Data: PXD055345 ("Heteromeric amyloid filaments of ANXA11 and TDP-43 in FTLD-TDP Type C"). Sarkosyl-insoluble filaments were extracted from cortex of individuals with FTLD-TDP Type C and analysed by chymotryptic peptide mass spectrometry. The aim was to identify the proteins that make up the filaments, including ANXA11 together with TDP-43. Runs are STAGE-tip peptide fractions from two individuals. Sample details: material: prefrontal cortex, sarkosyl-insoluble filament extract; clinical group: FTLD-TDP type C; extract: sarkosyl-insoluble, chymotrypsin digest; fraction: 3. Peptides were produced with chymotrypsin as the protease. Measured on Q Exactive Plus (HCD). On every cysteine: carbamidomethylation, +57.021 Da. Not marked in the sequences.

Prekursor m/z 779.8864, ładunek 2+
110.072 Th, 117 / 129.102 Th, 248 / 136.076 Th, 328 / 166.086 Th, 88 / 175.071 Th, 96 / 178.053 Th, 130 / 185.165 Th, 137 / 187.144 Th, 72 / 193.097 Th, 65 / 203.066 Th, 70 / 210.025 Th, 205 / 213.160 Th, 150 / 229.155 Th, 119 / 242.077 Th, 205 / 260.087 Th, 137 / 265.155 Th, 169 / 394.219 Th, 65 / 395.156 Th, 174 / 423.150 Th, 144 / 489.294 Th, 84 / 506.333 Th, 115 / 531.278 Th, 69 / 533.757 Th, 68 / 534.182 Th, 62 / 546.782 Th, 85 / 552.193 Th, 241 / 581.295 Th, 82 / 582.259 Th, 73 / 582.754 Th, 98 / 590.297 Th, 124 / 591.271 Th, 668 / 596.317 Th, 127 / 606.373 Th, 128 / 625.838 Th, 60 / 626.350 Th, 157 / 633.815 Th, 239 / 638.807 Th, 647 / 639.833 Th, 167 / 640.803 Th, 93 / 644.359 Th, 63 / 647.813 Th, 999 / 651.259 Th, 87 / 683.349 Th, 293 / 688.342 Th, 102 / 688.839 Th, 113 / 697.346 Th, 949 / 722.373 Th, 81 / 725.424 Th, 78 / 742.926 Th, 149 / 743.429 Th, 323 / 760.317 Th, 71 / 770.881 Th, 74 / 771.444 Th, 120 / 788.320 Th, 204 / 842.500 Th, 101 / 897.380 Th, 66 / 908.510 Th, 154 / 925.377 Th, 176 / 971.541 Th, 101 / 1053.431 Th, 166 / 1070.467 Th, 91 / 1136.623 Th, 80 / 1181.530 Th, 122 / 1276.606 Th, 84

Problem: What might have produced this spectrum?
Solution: DSGYEVHHQKLVF
Confidence: almost certain, 99%

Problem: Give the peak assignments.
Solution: 110.072: imm. H | 136.076: imm. Y | 166.086: y1 | 175.071: a2 | 185.165: int LV-CO | 203.066: b2 | 213.160: int LV | 242.077: b3-H2O | 260.087: b3 | 265.155: y2 | 394.219: int HQK | 395.156: a4 | 423.150: b4 | 506.333: y4 | 531.278: int HHQK | 534.182: b5-H2O | 552.193: b5 | 582.259: b10-H2O 2+ | 582.754: b10-NH3 2+ | 591.271: b10 2+ | 638.807: b11-H2O 2+ | 647.813: b11 2+ | 651.259: b6 | 688.342: b12-H2O 2+ | 688.839: b12-NH3 2+ | 697.346: b12 2+ | 722.373: y12 2+ | 770.881: prec-H2O 2+ | 771.444: y6 | 788.320: b7 | 897.380: a8 | 908.510: y7 | 925.377: b8 | 1053.431: b9 | 1136.623: y9 | 1181.530: b10 | 1276.606: b11-H2O

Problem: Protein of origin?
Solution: Amyloid-beta precursor protein (APP, P05067), residues 678 to 690.